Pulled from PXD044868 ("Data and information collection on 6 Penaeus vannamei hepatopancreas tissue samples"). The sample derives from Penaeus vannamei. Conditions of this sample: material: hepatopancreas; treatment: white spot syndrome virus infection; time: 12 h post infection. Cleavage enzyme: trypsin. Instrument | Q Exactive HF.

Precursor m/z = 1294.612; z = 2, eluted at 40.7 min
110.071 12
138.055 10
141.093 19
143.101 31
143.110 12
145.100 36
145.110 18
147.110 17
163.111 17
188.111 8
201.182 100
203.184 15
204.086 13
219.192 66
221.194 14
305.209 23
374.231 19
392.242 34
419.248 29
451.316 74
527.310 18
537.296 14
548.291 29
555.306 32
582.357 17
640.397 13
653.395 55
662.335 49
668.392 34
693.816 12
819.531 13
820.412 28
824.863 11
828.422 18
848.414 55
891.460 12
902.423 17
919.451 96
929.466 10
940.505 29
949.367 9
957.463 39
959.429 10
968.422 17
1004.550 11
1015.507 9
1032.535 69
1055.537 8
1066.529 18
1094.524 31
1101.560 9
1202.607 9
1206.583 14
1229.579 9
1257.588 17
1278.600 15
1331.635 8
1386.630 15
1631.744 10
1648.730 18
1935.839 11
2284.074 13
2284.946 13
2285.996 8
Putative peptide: [iTRAQ8plex]-SYLC[Carbamidomethyl]EHYEFDATDAMK[iTRAQ8plex] (almost certain, 99%)
Modified residues: an iTRAQ 8-plex tag on the N-terminus, carbamidomethylation on C4 and an iTRAQ 8-plex tag on K16 | Chemical formula: C100[13C]14H170N26[15N]2O36S2 | Theoretical neutral mass: 2587.2184 Da | Matched intensity: 38% | Bond coverage: 13 of 15 | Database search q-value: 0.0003 | Neutral mass: 2587.209 Da | Order taken from the database: A11-D13
Annotation: y_1 451.316, y_3 653.395, b_5 957.463, b_3 668.392, b_1 392.242, b_2 555.306, b_6 1094.524, y_6 940.505, a_2 527.310, b_4 828.422, a_6 1066.529, b_10 1648.730, y_2 582.357, b_13++ 968.422, b_7 1257.588, b_8 1386.630, b_2-H2O 537.296, a_3 640.397, b_8++ 693.816, H immonium 110.071, b_10++ 824.863, b_13 1935.839, a_5 929.466, y_8 1202.607, y_9 1331.635, y_7 1055.537